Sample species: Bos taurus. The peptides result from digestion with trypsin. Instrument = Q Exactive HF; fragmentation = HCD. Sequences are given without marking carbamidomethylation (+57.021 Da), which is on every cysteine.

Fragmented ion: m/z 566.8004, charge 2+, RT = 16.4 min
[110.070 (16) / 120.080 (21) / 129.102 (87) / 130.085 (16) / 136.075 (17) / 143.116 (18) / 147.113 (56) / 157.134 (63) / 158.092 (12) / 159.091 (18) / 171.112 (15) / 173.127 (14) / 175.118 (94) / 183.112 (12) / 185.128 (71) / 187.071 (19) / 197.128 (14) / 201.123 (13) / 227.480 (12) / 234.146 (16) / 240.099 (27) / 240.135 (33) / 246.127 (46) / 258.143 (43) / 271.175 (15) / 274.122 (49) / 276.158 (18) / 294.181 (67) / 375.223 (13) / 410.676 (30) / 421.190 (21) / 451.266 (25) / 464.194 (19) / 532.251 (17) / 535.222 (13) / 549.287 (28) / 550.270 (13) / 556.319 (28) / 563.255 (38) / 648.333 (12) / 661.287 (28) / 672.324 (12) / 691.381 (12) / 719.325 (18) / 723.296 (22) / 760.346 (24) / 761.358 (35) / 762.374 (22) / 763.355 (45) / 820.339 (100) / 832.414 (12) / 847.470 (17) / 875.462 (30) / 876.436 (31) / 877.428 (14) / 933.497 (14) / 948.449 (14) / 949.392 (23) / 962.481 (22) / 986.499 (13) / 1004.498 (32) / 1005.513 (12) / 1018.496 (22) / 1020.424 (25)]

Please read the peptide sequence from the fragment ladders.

The precursor sits at m/z 566.8004 with charge 2+, so the neutral mass is 1131.586 Da.

y ladder, starting at 19.018 for water plus a proton, read from the C-terminus:
y1 147.113: +128.095 = K
y2 276.158: +129.045 = E
y3 375.223: +99.065 = V
y5 648.333: +273.110 = possibly C(+57.02) + L/I, or S + W
y6 762.374: +114.041 = N
y7 875.462: +113.088 = L/I
y8 1004.498: +129.036 = E
The last y ion falls 128.10 short of MH+, which corresponds to K

b ladder, starting at 1.007 for a proton, read from the N-terminus:
b2 258.143: +257.136 = possibly A + W, or E + K, or R + T
b 986.499: +728.356 = residues not identified by this step
Whole peptide (MH+, less water) minus the last b ion: 128.08 = K

Together the steps give KELN<273.110>VEK, with each open stretch written as its mass. L stands for leucine or isoleucine, which have the same mass.

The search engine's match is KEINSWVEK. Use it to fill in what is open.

273.110 = SW (calculated 273.111)
Its calculated mass is 1131.592 Da, and the precursor gives 1131.586.

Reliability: 99%
Fragment annotation: 129.102 -> y1-H2O, 130.085 -> y1-NH3, 147.113 -> y1, 159.091 -> Imm-W, 240.135 -> b2-H2O, 258.143 -> b2, 276.158 -> y2, 375.223 -> y3, 648.333 -> y5, 762.374 -> y6, 875.462 -> y7, 986.499 -> b8, 1004.498 -> y8
Probable co-eluting peptide: IAEPCVCER [z=2] - 175.118 -> y1, 185.128 -> b2, 464.194 -> y3, 563.255 -> y4, 820.339 -> y6, 1020.424 -> y8